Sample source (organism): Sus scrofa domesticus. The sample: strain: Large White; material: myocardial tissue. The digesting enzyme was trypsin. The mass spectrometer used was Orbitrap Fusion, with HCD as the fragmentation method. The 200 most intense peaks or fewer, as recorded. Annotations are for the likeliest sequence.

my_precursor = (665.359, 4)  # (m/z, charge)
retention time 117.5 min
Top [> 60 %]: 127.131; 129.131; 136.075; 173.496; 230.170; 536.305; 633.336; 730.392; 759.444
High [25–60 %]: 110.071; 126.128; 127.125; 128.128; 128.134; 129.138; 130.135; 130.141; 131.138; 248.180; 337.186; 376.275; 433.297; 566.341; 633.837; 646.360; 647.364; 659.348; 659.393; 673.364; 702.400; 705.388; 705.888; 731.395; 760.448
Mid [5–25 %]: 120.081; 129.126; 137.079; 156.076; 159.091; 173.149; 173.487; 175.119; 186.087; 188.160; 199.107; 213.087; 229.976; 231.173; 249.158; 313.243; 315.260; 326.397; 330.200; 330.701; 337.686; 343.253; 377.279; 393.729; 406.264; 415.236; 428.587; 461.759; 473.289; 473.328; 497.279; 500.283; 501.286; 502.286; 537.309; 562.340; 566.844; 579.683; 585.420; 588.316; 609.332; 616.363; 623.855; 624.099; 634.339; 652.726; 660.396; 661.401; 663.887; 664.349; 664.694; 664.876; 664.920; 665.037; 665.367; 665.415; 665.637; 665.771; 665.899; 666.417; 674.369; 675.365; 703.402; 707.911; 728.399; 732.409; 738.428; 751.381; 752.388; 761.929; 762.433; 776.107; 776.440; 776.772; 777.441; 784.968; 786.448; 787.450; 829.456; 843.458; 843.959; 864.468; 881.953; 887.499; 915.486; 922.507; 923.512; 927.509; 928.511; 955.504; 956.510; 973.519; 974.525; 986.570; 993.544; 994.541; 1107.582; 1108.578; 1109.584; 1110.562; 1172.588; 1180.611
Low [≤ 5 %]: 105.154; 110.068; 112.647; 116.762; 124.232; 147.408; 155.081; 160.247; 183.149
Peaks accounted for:
m/z 376.275: y1 +K[TMT6plex]
m/z 433.297: y2 +G
m/z 562.340: y3 +E
m/z 659.393: y4 +P
m/z 330.200: y4^2
m/z 566.341: y6^2 +K[TMT6plex]D
m/z 623.855: y7^2 +D
m/z 705.388: y8^2 +Y
m/z 761.929: y9^2 +I
m/z 843.458: y10^2 +Y
m/z 915.486: y12^2 +GS
m/z 501.286: b3 +[TMT6plex]-GVN[Deamidated]
m/z 659.348: b5 +TG
m/z 730.392: b6 +A
m/z 829.456: b7 +V
m/z 973.519: b9 +GS
m/z 955.504: b9-H2O
m/z 473.289: a3
m/z 702.400: a6
m/z 588.316: int(DK[TMT6plex]D)
m/z 751.381: int(YDK[TMT6plex]D)
m/z 136.075: imm(Y)
m/z 230.170: intact tag
m/z 126.128: tag reporter
m/z 127.125: tag reporter
m/z 127.131: tag reporter
m/z 128.128: tag reporter
m/z 128.134: tag reporter
m/z 129.126: tag reporter
m/z 129.131: tag reporter
m/z 129.138: tag reporter
m/z 130.135: tag reporter
m/z 130.141: tag reporter
m/z 131.138: tag reporter
m/z 137.079: imm(Y)+i
m/z 231.173: intact tag+i
m/z 377.279: y1+i
m/z 502.286: b3+i
m/z 566.844: y6^2+i
m/z 660.396: y4+i
m/z 661.401: y4+2i
m/z 703.402: a6+i
m/z 705.888: y8^2+i
m/z 731.395: b6+i
m/z 752.388: int(YDK[TMT6plex]D)+i
m/z 762.433: y9^2+i
m/z 843.959: y10^2+i
m/z 956.510: b9-H2O+i
m/z 974.525: b9+i
Peptide call: [TMT6plex]-GVN[Deamidated]TGAVGSYIYDK[TMT6plex]DPEGK[TMT6plex]
ID confidence: 95%
Molecular formula: C110[13C]12H191N24[15N]3O38
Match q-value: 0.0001
Precursor neutral mass: 2657.407 Da